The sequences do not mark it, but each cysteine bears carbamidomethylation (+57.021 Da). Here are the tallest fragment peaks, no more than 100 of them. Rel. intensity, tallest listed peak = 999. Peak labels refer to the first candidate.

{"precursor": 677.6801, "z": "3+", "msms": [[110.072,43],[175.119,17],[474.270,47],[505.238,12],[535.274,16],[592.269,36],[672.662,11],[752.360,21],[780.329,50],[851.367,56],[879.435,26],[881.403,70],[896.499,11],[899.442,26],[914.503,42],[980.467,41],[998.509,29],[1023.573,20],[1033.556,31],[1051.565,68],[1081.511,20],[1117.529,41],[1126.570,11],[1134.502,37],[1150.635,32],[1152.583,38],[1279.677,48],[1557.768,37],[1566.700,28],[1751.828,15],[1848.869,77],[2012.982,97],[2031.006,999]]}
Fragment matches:
y1 +R: 175.119
y4 +TPT: 474.270
y6 +YD: 752.360
y7 +E: 881.403
y8 +V: 980.467
y9 +H: 1117.529
b9: 914.503
b10 +H: 1051.565
b11 +V: 1150.635
b12 +E: 1279.677
b14 +YD: 1557.768
b9-H2O: 896.499
b10-H2O: 1033.556
a10: 1023.573
immonium H: 110.072
Peptide: ARGITINTSHVEYDTPTR
Probability correct: 0.90
Modifications: none | Formula: C86H139N27O30 | Theoretical neutral mass: 2030.0181 Da | Intensity explained: 26% | Cleavages seen: 6 of 17 | Organism: Escherichia coli

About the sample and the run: The sample was obtained from Escherichia coli. Experimental condition: strain: chi1488 (minicell-producing); material: minicells (cell poles); extract: anti-GFP pull-down of MS2-GFP-bound RNA, on-bead tryptic digest. Digestion: trypsin. Mass spectrometer used: Q Exactive Plus. Fragments with a clear isotope pattern were recalculated as singly charged ions.